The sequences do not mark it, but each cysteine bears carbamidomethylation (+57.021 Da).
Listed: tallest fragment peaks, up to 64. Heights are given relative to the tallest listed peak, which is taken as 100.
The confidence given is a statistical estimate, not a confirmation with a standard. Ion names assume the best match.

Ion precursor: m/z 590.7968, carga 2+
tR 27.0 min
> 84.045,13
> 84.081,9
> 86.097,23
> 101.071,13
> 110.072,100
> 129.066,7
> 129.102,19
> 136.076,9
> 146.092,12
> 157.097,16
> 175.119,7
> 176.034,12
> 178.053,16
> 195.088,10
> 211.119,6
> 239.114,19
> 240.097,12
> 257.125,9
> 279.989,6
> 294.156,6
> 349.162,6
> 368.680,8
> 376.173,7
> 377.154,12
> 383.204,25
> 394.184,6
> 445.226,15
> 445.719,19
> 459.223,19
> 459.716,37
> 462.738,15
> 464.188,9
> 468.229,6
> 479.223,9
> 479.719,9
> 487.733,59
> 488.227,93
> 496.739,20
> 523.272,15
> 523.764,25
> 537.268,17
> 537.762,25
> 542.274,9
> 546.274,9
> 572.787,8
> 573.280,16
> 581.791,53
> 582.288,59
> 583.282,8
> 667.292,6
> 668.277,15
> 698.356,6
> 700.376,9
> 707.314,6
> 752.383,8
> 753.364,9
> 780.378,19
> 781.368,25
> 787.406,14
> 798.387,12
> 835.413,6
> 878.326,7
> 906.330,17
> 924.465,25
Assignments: 383.204 y4, 700.376 y7, 787.406 y8, 924.465 y9, 462.738 y9(2+), 257.125 b2, 394.184 b3, 798.387 b7, 468.229 b8(2+), 496.739 b9(2+), 546.274 b10(2+), 239.114 b2-18, 240.097 b2-17, 376.173 b3-18, 377.154 b3-17, 464.188 b4-17, 667.292 b6-18, 668.277 b6-17, 780.378 b7-18, 781.368 b7-17, 459.223 b8-18(2+), 459.716 b8-17(2+), 487.733 b9-18(2+), 488.227 b9-17(2+), 537.268 b10-18(2+), 537.762 b10-17(2+), 101.071 a1, 581.791 prec-18(2+), 582.288 prec-17(2+), 129.102 int. GV-28, 157.097 int. GV, 195.088 int. HG, 294.156 int. HGV, 84.045 imm. Q-17, 86.097 imm. L/I, 110.072 imm. H
Top candidate: QQHSFGLHGVA
Chance of being right: 99%
Modified residues: none | Precursor mass error: +0.5 ppm | Explained intensity: 74% | Backbone bonds with an ion: 7 of 10 | Protein: Lysyl oxidase homolog 3 (LOXL3, P58215) | Protein positions: 237-247 | Residues whose order the peaks leave open: F5-L7

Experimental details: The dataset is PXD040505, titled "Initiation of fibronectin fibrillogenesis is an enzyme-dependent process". Sample: Homo sapiens. Digestion: trypsin. Tandem mass spectra were obtained by HCD.